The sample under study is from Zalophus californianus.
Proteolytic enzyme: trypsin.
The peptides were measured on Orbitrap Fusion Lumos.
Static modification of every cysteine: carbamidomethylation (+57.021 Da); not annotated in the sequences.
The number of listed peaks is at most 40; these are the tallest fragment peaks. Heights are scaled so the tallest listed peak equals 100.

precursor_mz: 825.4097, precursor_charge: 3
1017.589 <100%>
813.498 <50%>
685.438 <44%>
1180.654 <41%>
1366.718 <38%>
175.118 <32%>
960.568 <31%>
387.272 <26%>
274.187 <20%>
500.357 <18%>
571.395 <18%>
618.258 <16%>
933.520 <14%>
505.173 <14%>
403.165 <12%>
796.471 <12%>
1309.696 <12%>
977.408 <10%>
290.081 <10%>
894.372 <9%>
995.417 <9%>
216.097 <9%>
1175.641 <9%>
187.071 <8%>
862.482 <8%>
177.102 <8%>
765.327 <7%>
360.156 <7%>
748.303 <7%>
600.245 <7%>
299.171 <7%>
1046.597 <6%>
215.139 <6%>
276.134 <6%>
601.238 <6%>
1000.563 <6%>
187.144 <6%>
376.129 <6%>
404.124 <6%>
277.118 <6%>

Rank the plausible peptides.
1) TNCELFETLGEYGFQNALLVR: 99%

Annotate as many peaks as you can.
ion	m/z
y1	175.118
GE internal	187.071
TL-CO internal	187.144
TL internal	215.139
b2	216.097
y2	274.187
FQ internal	276.134
FE internal	277.118
CE internal	290.081
NAL internal	299.171
b3	376.129
y3	387.272
CEL internal	403.165
NCE internal	404.124
y4	500.357
b4	505.173
y5	571.395
b5-H2O	600.245
b5	618.258
y6	685.438
b6-NH3	748.303
b6	765.327
y7-NH3	796.471
y7	813.498
b7	894.372
y8	960.568
b8-H2O	977.408
b8	995.417
y9-NH3	1000.563
y9	1017.589
y10	1180.654
y11	1309.696
y12	1366.718

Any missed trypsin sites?
No, none.

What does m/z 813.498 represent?
m/z 813.498, ion y7, the last 7 residues (QNALLVR), charge 1+.